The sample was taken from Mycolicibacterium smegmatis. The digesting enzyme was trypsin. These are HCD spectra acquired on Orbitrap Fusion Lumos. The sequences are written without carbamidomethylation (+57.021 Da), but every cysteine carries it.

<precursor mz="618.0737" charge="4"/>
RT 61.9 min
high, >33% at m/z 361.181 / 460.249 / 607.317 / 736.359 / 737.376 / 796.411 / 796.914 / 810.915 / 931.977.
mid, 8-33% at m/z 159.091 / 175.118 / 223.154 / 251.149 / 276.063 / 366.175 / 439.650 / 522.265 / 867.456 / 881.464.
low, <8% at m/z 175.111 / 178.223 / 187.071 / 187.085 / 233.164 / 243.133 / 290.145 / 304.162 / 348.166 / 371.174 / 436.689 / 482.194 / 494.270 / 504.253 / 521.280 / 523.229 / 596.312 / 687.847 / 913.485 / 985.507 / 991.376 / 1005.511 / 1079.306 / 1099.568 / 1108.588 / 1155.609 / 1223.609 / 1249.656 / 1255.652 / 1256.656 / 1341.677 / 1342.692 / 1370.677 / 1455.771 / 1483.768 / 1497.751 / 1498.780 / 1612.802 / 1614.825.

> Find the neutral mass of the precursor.
The m/z less the proton mass (1.00728), all multiplied by 4, is 2468.266 Da.

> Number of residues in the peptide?
Peptide length = 22 residues.

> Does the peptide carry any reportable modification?
Yep: deamidation on N3.

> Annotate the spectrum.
{"y1": 175.118, "y2": 290.145, "y3": 361.181, "y4": 460.249, "y5": 607.317, "y5^2+": 304.162, "y6": 736.359, "y11": 1249.656, "y14^2+": 796.411, "y16^2+": 881.464, "b2": 251.149, "b3": 366.175, "b5": 522.265, "b13^2+": 687.847, "b14^2+": 737.376, "b15^2+": 810.915, "b16^2+": 867.456, "b17^2+": 931.977, "b18^2+": 1005.511, "b3-H2O": 348.166, "b5-H2O": 504.253, "a2": 223.154, "a5": 494.270, "internal GE": 187.071, "internal IE": 243.133, "imm(W)": 159.091, "y14^2+ 13C": 796.914}

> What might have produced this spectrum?
HLN[+0.9840]GVWGLGERPGVFIEFVADR, 0.99

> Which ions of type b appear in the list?
b2, b3, b5, b13, b14, b15, b16, b17 and b18.

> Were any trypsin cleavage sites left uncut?
It has none.

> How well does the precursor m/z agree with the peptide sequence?
Referenced to the computed m/z of 618.0723, the error is +2.3 ppm.

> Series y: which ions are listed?
y1, y2, y3, y4, y5, y6, y11, y14 and y16.